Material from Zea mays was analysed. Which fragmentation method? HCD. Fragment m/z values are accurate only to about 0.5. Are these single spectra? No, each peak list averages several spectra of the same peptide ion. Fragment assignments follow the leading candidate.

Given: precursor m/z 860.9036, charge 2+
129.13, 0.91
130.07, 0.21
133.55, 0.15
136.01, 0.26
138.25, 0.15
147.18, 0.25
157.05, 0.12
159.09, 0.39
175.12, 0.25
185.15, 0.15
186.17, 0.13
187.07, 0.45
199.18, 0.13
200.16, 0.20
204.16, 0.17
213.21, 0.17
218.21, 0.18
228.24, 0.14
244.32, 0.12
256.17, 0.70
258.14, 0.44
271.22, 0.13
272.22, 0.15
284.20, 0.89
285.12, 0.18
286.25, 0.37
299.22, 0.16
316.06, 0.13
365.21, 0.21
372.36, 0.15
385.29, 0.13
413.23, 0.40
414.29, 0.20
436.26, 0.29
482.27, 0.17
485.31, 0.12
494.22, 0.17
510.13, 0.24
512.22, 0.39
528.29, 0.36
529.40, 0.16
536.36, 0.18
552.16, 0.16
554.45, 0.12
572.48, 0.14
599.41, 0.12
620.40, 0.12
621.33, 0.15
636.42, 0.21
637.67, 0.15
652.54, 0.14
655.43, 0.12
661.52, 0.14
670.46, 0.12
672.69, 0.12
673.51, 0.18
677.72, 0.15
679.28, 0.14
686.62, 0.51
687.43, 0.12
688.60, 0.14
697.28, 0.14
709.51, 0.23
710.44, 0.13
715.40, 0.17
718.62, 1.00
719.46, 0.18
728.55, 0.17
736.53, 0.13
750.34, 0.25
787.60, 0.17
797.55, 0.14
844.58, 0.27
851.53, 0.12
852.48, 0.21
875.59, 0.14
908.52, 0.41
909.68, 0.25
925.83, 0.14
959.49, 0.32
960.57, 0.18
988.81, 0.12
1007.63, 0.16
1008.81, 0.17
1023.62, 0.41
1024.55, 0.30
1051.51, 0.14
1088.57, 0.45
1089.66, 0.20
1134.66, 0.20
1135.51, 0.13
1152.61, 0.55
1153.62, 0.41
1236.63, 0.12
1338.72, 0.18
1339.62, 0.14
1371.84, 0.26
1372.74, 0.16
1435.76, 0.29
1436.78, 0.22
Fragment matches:
147.18,y(1)
218.21,y(2)
436.26,y(4)
636.42,y(6)
750.34,y(7)
851.53,y(8)
908.52,y(9)
1023.62,y(10)
512.22,y(10)++
1152.61,y(11)
1338.72,y(12)
1435.76,y(13)
718.62,y(13)++
286.25,b(2)
129.13,y(1)-H2O
258.14,a(2)
365.21,y(3) or b(3)-H2O
159.09,immonium W
909.68,y(9) 13C
1024.55,y(10) 13C
1153.62,y(11) 13C
1436.78,y(13) 13C
Likeliest peptide: VWPWEDGTNSLAM(+15.99)AK
Conf.: 0.99
Chemical formula: C77H113N19O24S
Bonds covered: 11 of 14
Stretches of unproven order: V1-W2, S10-L11, A12-M13